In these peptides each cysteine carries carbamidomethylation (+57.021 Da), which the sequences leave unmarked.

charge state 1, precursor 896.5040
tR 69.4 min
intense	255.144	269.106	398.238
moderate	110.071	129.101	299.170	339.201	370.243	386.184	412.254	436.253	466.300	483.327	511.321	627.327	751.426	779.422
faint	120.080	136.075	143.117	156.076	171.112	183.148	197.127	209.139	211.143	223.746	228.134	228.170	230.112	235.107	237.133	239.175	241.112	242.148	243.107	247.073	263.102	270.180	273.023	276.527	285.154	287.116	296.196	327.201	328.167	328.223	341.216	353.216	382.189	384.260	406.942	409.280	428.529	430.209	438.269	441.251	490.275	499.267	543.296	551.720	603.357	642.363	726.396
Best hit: GLVGALMHV (firm, 99%)
Precursor error: +2.0 ppm
Intensity explained: 60%
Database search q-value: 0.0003
Protein match: Actin nucleation-promoting factor WAS (WAS, P42768)
Position in protein: 465-473
Stretches of unproven order: G1-L2
Fragment matches: imm H at 110.071, a2+ at 143.117, b2+ at 171.112, int(VGA) at 228.134, y2-H2O+ at 237.133, int(MH-CO) at 241.112, int(GAL) at 242.148, y2+ at 255.144, int(MH) at 269.106, b3+ at 270.180, b4+ at 327.201, int(LVGA) at 341.216, a5+ at 370.243, int(LMH) at 382.189, y3+ at 386.184, b5+ at 398.238, a6+ at 483.327, y4+ at 499.267, b6+ at 511.321, y6+ at 627.327, b7+ at 642.363, y7+ at 726.396, a8+ at 751.426, b8+ at 779.422

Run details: Conditions of this sample: organism: Homo sapiens infected with Mycobacterium bovis BCG; strain: THP-1; material: macrophage-like cells (PMA-differentiated); treatment: infection with BCG-GFP; extract: HLA class I-bound peptides (W6/32 immunoprecipitation); fraction: pooled odd HPLC fractions. Digestion protocol: none (no protease). The mass spectrometer was Orbitrap Fusion Lumos.